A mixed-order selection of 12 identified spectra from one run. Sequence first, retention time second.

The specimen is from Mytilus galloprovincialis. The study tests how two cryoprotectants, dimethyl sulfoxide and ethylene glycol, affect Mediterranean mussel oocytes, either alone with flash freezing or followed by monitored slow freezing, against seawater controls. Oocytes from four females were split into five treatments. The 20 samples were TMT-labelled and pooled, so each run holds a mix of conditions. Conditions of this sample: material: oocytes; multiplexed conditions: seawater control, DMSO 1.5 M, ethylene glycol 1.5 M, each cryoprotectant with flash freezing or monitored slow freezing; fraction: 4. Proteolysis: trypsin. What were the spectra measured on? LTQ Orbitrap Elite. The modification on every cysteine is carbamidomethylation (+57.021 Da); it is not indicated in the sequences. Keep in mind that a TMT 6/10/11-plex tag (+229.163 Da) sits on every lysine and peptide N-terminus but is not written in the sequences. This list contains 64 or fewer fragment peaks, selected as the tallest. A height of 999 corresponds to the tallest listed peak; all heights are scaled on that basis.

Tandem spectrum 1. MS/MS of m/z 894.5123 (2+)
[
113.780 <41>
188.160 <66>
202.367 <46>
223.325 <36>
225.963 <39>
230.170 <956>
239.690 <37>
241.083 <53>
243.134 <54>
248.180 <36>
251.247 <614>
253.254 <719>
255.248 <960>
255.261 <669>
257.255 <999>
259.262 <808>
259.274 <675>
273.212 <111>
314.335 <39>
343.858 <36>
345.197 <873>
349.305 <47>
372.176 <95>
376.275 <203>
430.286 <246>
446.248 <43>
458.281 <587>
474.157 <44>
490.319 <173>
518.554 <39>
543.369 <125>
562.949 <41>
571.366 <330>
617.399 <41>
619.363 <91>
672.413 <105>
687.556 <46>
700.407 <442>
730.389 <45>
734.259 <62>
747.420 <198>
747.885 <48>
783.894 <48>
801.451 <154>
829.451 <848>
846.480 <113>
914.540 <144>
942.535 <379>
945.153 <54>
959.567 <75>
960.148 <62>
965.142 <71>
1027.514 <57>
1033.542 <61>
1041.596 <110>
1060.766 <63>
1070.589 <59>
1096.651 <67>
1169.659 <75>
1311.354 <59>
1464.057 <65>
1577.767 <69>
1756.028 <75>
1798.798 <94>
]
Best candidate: DLIEELVQENK 99%
Fragment assignments:
- 230.17: cleaved tag
- 345.20: b1
- 829.45: b5
- 458.28: b2
- 700.41: b4
- 942.54: b6
- 571.37: b3
- 430.29: a2
- 376.28: y1
- 747.42: y4
- 490.32: y2
- 801.45: a5
- 914.54: a6
- 543.37: a3
- 846.48: y5
- 1041.60: b7
- 672.41: a4
- 372.18: IEE internal
- 619.36: y3
- 1169.66: b8
- 959.57: y6
- 730.39: y4-17
Eluted at 160.1 min

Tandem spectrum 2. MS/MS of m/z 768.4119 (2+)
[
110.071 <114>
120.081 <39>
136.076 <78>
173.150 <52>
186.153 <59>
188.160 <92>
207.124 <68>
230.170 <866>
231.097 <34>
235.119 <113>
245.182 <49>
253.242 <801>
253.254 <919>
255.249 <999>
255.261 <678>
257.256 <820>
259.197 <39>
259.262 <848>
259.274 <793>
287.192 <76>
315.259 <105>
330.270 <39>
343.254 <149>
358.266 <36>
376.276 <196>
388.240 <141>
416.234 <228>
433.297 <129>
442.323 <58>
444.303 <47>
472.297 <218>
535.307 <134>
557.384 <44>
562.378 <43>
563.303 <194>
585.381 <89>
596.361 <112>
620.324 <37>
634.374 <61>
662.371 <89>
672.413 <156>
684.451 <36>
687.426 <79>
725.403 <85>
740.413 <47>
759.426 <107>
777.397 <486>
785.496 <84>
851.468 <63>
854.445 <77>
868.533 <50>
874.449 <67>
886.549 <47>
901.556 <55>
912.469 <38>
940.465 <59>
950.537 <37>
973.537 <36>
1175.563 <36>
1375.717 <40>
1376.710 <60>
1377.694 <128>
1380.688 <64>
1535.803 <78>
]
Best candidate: GEFVDYYGK 99%
Fragment assignments:
- 230.17: cleaved tag
- 777.40: b5
- 416.23: b2
- 376.28: y1
- 563.30: b3
- 388.24: a2
- 535.31: a3
- 433.30: y2
- 596.36: y3
- 759.43: y4
- 662.37: b4
- 136.08: immonium Y
- 287.19: b1
- 874.45: y5
- 634.37: a4
- 940.47: b6
- 120.08: immonium F
- 259.20: a1
- 912.47: a6
- 358.27: y1-18
Eluted at 114.5 min

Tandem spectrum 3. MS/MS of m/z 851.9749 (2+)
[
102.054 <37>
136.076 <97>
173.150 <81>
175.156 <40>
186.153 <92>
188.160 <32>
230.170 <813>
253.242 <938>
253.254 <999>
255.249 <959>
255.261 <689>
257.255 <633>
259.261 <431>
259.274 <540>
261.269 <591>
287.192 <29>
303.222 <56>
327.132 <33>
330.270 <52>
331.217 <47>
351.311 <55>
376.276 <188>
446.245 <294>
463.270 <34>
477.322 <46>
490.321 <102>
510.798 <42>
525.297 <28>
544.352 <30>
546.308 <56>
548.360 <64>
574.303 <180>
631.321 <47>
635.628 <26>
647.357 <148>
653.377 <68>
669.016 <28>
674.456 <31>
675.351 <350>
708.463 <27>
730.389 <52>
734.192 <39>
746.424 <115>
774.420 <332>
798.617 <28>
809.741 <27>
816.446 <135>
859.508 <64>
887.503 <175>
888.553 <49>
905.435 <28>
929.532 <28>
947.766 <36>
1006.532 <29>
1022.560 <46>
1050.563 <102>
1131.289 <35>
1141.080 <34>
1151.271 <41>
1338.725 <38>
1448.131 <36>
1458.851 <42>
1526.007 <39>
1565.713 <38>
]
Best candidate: TDQTVLYYNK 99%
Fragment assignments:
- 230.17: cleaved tag
- 675.35: b4
- 774.42: b5
- 446.25: b2
- 376.28: y1
- 574.30: b3
- 887.50: b6
- 647.36: a4
- 816.45: y4
- 746.42: a5
- 1050.56: b7
- 490.32: y2
- 136.08: immonium Y
- 653.38: y3
- 859.51: a6
- 546.31: a3
- 303.22: a1
- 331.22: b1
- 929.53: y5
Eluted at 104.0 min

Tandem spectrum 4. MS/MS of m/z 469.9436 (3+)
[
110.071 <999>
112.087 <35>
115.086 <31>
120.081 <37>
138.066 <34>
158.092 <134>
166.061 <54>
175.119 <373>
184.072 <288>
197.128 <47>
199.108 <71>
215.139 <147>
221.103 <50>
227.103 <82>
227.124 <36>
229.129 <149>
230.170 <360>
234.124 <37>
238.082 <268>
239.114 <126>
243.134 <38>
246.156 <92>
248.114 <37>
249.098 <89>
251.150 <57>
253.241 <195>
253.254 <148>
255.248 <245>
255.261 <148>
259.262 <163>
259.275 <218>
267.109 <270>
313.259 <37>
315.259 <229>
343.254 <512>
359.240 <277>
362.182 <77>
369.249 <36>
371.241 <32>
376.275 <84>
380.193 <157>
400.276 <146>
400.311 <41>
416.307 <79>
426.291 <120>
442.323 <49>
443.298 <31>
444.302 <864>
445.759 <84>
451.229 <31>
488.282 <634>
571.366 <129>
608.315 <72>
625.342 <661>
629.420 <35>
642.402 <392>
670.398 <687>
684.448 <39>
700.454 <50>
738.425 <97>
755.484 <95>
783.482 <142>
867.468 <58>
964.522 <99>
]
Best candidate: LTPEIHEIAR 99%
Fragment assignments:
- 110.07: immonium H
- 444.30: b2
- 670.40: b4
- 625.34: y5
- 488.28: y4
- 343.25: b1
- 642.40: a4
- 175.12: y1
- 230.17: cleaved tag
- 359.24: y3
- 267.11: HE internal
- 315.26: a1
- 380.19: EIH internal
- 229.13: y2-17
- 215.14: EI-28 internal
- 783.48: b5
- 158.09: y1-17
- 239.11: HE-28 internal
- 426.29: b2-18
- 964.52: y8
- 738.43: y6
- 755.48: a5
- 246.16: y2
- 249.10: HE-18 internal
- 227.10: PE internal
- 416.31: a2
- 362.18: EIH-18 internal
- 608.32: y5-17
- 199.11: TP internal
- 867.47: y7
- 251.15: IH internal
- 243.13: EI internal
- 112.09: immonium R-17
- 451.23: HEIA internal
Eluted at 87.4 min

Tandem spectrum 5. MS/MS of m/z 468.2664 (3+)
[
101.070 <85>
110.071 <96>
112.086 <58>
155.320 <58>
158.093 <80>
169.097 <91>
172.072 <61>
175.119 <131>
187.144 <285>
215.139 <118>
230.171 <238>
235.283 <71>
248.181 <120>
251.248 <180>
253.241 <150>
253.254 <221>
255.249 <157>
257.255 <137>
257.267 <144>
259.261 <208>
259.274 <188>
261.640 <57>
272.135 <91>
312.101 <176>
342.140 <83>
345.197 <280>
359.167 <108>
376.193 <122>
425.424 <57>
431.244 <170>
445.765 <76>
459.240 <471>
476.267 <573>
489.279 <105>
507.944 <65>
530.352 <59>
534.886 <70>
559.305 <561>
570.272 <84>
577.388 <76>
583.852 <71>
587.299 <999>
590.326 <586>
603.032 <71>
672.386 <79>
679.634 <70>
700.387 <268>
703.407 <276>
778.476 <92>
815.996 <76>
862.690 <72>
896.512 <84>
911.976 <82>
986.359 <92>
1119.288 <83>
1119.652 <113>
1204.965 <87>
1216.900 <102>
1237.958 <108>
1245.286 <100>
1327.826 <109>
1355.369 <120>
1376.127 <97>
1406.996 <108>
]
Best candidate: DNQLITISNR 99%
Fragment assignments:
- 587.30: b3
- 590.33: y5
- 559.31: a3
- 459.24: b2
- 187.14: IT-28 internal
- 345.20: b1
- 703.41: y6
- 700.39: b4
- 230.17: cleaved tag
- 431.24: a2
- 175.12: y1
- 376.19: y3
- 215.14: IT internal
- 359.17: y3-17
- 489.28: y4
- 272.14: y2-17
- 101.07: immonium Q
- 570.27: b3-17
- 896.51: b6-18
- 158.09: y1-17
- 672.39: a4
- 112.09: immonium R-17
Eluted at 96.4 min

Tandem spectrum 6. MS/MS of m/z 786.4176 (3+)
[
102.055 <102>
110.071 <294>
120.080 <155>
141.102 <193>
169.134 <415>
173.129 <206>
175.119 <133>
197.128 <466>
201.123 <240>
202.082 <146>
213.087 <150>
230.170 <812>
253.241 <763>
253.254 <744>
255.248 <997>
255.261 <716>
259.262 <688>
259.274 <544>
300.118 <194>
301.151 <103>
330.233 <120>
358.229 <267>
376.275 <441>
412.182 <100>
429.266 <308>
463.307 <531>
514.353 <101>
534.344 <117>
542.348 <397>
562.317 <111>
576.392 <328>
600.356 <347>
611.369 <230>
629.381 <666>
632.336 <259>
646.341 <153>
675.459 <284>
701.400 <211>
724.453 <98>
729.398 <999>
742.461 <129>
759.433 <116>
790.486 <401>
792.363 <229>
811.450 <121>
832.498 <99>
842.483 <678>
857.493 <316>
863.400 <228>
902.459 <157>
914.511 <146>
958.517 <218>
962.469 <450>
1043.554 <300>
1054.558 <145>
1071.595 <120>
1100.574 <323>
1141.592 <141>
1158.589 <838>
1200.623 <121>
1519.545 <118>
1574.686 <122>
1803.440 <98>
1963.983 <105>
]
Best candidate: GAALSLDGEGVPVVACPSTATR 99%
Fragment assignments:
- 1158.59: y11
- 230.17: cleaved tag
- 629.38: b5
- 962.47: y9
- 542.35: b4
- 1100.57: b10
- 857.49: b7
- 429.27: b3
- 1043.55: b9
- 358.23: b2
- 632.34: y6
- 611.37: b5-18
- 792.36: y7
- 863.40: y8
- 914.51: b8
- 175.12: y1
- 742.46: b6
- 330.23: a2
- 102.06: immonium E
- 514.35: a4
- 724.45: b6-18
Eluted at 130.1 min

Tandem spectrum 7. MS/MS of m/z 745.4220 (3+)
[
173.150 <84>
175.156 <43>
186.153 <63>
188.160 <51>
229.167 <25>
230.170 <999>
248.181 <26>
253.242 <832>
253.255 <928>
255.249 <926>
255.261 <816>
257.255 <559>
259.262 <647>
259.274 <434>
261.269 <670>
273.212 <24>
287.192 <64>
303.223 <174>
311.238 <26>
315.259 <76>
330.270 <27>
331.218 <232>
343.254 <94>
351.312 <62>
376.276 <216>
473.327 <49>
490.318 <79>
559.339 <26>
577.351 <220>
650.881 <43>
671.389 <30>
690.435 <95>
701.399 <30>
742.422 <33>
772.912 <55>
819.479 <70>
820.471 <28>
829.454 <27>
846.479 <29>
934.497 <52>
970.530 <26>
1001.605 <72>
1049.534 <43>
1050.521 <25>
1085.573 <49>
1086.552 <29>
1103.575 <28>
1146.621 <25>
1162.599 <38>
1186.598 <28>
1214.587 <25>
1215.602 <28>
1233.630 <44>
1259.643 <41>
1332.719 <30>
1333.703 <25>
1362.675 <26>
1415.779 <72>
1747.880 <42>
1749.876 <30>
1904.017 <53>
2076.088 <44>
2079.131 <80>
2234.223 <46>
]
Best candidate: TPSKEALDDEISNK 99%
Fragment assignments:
- 230.17: cleaved tag
- 331.22: b1
- 577.35: y3
- 376.28: y1
- 303.22: a1
- 690.44: y4
- 490.32: y2
- 1415.78: b9
- 1001.61: b5
- 819.48: y5
- 772.91: b10^2
- 1904.02: y13
- 934.50: y6
- 1049.53: y7
- 650.88: b8^2
- 1162.60: y8
- 829.45: b11^2
- 559.34: y3-18
- 1362.68: y10
Eluted at 101.5 min

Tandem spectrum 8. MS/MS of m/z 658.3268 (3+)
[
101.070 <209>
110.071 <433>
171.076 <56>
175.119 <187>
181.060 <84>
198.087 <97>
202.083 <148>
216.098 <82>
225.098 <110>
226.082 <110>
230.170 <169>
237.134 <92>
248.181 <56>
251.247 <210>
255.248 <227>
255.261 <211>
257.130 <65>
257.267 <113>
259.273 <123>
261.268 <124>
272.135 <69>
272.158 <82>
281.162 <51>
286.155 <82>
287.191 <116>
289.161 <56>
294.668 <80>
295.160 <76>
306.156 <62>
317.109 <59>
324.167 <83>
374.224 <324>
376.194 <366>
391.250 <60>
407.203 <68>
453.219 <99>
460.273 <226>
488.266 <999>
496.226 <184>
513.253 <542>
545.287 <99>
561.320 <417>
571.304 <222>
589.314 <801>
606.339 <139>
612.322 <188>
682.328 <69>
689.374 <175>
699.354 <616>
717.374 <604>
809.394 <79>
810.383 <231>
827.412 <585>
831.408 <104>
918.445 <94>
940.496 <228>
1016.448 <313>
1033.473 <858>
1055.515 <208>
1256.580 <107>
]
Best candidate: GSNTQNSDIQSVHSNR 99%
Fragment assignments:
- 488.27: b3
- 1033.47: b8
- 589.31: b4
- 699.35: y6
- 717.37: b5
- 827.41: y7
- 513.25: y4
- 110.07: immonium H
- 561.32: a4
- 376.19: y3
- 374.22: b2
- 1016.45: b8-17
- 810.38: y7-17
- 940.50: y8
- 460.27: a3
- 571.30: b4-18
- 101.07: immonium Q
- 1055.52: y9
- 612.32: y5
- 175.12: y1
- 496.23: y4-17
- 689.37: a5
- 230.17: cleaved tag
- 202.08: SN internal
- 287.19: b1
- 225.10: HS internal
- 831.41: b6
- 198.09: NT-18 internal
- 918.45: b7
- 237.13: VH internal
- 324.17: SVH internal
- 216.10: NT internal
- 809.39: y7-18
- 682.33: y6-17
- 272.14: y2-17
- 257.13: y4^2
- 306.16: SVH-18 internal
- 317.11: NSD internal
- 289.16: y2
Eluted at 40.9 min

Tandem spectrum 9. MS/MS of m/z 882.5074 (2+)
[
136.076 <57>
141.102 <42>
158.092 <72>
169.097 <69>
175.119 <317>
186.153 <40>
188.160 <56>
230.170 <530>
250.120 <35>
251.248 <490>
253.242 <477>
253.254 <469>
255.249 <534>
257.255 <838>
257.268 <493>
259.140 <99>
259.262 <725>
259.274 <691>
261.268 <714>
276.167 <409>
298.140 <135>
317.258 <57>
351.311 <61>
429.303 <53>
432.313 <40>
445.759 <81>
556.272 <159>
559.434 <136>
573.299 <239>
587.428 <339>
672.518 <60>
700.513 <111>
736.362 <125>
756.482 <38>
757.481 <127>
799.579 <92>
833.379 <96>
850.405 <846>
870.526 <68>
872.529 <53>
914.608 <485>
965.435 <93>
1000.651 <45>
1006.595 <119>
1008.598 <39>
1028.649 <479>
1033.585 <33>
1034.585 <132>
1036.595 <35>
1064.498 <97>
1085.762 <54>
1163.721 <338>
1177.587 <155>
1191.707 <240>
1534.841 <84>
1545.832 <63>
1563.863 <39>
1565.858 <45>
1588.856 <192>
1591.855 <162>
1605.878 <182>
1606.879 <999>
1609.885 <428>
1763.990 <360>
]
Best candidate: KIVDNYPAETR 99%
Fragment assignments:
- 850.41: y7
- 230.17: cleaved tag
- 914.61: b4
- 1028.65: b5
- 276.17: y2
- 587.43: b1
- 1163.72: a6
- 175.12: y1
- 1191.71: b6
- 573.30: y5
- 556.27: y5-17
- 1177.59: y10
- 559.43: a1
- 298.14: PAE internal
- 736.36: y6
- 700.51: b2
- 259.14: y2-17
- 1064.50: y9
- 833.38: y7-17
- 965.44: y8
- 799.58: b3
- 158.09: y1-17
- 672.52: a2
- 136.08: immonium Y
- 1000.65: a5
Eluted at 76.1 min

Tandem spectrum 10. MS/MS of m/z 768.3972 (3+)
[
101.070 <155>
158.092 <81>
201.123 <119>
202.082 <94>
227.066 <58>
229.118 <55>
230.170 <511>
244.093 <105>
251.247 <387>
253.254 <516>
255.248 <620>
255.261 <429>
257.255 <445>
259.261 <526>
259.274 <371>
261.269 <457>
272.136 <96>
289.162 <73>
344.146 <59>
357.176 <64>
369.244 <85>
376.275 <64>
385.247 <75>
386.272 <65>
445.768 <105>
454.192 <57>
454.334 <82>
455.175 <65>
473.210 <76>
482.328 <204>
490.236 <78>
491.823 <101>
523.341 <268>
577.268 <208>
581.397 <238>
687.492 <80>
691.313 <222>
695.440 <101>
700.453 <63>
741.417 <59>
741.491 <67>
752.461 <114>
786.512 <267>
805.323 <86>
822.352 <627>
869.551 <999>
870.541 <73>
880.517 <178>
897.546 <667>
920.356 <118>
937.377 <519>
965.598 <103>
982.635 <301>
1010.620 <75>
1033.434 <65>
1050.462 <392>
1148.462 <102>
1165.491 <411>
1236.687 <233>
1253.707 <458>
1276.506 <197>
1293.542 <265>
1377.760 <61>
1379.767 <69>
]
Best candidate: RIVNGQLQDIDMNSNSNR 99%
Fragment assignments:
- 869.55: a6
- 897.55: b6
- 822.35: y7
- 937.38: y8
- 230.17: cleaved tag
- 1253.71: b9
- 1165.49: y10
- 1050.46: y9
- 1293.54: y11
- 581.40: b3-17
- 1236.69: b9-17
- 691.31: y6
- 577.27: y5
- 482.33: b2-17
- 880.52: b6-17
- 101.07: immonium Q
- 201.12: DI-28 internal
- 920.36: y8-17
- 752.46: b5-17
- 244.09: QD internal
- 1148.46: y10-17
- 695.44: b4-17
- 272.14: y2-17
- 202.08: NS internal
- 805.32: y7-17
- 158.09: y1-17
- 490.24: y4
- 473.21: y4-17
- 385.25: b5^2
- 289.16: y2
- 386.27: b1
- 1033.43: y9-17
- 357.18: LQD internal
- 741.42: b11^2
- 344.15: DID internal
- 229.12: DI internal
Eluted at 89.7 min

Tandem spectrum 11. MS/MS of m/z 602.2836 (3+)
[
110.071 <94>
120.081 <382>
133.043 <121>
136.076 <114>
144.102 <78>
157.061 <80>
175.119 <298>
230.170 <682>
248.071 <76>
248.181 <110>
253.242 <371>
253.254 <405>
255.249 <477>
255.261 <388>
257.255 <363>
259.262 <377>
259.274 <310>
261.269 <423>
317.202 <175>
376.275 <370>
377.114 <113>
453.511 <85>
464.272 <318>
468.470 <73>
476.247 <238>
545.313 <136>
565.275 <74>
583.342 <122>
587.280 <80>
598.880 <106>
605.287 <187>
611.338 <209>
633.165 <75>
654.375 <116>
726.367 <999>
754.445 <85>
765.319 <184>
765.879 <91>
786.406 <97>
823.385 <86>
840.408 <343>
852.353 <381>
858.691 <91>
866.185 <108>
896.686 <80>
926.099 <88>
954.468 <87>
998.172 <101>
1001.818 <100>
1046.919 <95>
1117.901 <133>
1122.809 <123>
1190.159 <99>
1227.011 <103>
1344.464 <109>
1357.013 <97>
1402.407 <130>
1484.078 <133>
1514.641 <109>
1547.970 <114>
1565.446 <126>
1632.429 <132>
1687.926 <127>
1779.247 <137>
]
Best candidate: SFFDNISCEATER 99%
Fragment assignments:
- 726.37: b4
- 230.17: cleaved tag
- 120.08: immonium F
- 852.35: y7
- 840.41: b5
- 464.27: b2
- 175.12: y1
- 476.25: y4
- 611.34: b3
- 605.29: y5
- 765.32: y6
- 317.20: b1
- 583.34: a3
- 133.04: immonium C(cam)
- 377.11: SCE internal
- 823.39: b5-17
- 587.28: y5-18
Eluted at 127.8 min

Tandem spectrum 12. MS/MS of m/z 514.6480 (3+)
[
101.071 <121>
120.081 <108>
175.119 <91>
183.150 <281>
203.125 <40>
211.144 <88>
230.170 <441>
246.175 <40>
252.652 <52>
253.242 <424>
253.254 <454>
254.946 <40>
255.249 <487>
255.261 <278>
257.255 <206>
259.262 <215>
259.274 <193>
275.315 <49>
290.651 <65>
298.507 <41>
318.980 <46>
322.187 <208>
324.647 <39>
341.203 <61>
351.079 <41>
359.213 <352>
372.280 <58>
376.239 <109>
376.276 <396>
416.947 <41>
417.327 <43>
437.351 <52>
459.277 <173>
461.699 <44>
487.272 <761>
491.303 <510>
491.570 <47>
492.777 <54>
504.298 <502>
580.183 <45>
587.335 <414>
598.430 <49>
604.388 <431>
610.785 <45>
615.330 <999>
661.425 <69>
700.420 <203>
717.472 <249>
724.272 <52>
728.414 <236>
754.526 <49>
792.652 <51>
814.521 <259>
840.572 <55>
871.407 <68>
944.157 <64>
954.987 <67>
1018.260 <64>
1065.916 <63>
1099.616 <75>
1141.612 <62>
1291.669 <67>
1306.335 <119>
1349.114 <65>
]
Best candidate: EQQLPLLDK 99%
Fragment assignments:
- 615.33: b3
- 487.27: b2
- 491.30: y2
- 230.17: cleaved tag
- 604.39: y3
- 587.34: a3
- 376.28: y1
- 359.21: b1
- 183.15: LP-28 internal
- 814.52: y5
- 717.47: y4
- 728.41: b4
- 700.42: a4
- 459.28: a2
- 101.07: immonium Q
- 211.14: LP internal
Eluted at 122.6 min